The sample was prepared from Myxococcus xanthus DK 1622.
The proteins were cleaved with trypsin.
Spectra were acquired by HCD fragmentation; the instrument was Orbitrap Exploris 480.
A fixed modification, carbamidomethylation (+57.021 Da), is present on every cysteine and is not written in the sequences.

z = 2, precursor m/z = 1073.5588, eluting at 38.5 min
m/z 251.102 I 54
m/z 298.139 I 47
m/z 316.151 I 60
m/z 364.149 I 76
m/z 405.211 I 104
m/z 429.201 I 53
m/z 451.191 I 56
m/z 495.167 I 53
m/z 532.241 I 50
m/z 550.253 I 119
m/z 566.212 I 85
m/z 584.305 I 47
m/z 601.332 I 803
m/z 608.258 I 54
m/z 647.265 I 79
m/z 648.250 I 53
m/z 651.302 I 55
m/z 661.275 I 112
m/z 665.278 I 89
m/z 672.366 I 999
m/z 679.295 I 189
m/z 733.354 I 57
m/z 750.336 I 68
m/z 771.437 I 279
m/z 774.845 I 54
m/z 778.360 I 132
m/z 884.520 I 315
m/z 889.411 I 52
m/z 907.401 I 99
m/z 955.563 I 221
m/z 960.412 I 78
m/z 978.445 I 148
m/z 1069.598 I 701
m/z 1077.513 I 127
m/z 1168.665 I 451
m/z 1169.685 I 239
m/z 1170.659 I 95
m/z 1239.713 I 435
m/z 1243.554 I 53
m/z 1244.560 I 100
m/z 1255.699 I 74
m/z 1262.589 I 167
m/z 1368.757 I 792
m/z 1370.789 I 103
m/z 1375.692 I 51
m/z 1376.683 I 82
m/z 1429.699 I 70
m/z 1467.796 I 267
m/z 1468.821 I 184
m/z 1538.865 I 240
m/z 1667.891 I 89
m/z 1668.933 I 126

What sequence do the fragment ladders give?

Neutral mass 2145.103 Da (precursor m/z 1073.5588, 2+).

y ions in order from the C-terminus, measured from water plus a proton (19.018):
y(n) 405.211: +386.193 = a stretch that the mass alone does not identify
y(n) 601.332: +196.121 = possibly P + V (order not shown)
y(n) 672.366: +71.034 = A
y(n) 771.437: +99.071 = V
y(n) 884.520: +113.083 = L/I
y(n) 955.563: +71.043 = A
y(n) 1069.598: +114.035 = N
y(n) 1168.665: +99.067 = V
y(n) 1239.713: +71.048 = A
y(n) 1368.757: +129.044 = E
y(n) 1538.865: +170.108 = possibly A + V, or G + L/I (order not shown)
y(n) 1667.891: +129.026 = E
Gap between the last y ion and the whole peptide (MH+): 478.22 = a stretch that the mass alone does not identify

The b ions, taken from the N-terminus, build up from a proton (1.007):
b(n) 316.151: +315.144 = a stretch that the mass alone does not identify
b(n) 608.258: +292.107 = possibly E + Y (order not shown)
b(n) 679.295: +71.037 = A
b(n) 778.360: +99.065 = V
b(n) 907.401: +129.041 = E
b(n) 978.445: +71.044 = A
b(n) 1077.513: +99.068 = V
b(n) 1262.589: +185.076 = possibly A + N, or G + Q (order not shown)
b(n) 1375.692: +113.103 = L/I

From b 316.151, y 1667.891 and the neutral mass: 163.08 = Y

Reading, N- to C-terminus: <315.144>YEAVEAVNALVA<196.121><386.193> (unresolved stretches are given as masses). L is written for L/I.

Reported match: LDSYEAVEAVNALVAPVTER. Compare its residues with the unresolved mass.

315.144 Da is LDS, whose residues add up to 315.143.
196.121 Da is PV, whose residues add up to 196.121.
386.193 Da is TER, whose residues add up to 386.191.
Total: 2145.095 Da calculated, 2145.103 Da from the precursor.

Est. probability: 0.99
Explained peaks:
y3	405.21
y5	601.33
y6	672.37
y7	771.44
y8	884.52
y9	955.56
y10	1069.60
y11	1168.67
y12	1239.71
y13	1368.76
y14	1467.80
y15	1538.87
y16	1667.89
b3	316.15
b5	608.26
b6	679.30
b7	778.36
b8	907.40
b9	978.45
b10	1077.51
b12	1262.59
b13	1375.69
y5-NH3	584.31
b3-H2O	298.14
b6-H2O	661.28
b8-H2O	889.41
b12-H2O	1244.56
a6	651.30
int. SY	251.10
int. YEA	364.15
int. EAVE	429.20
b13 13C	1376.68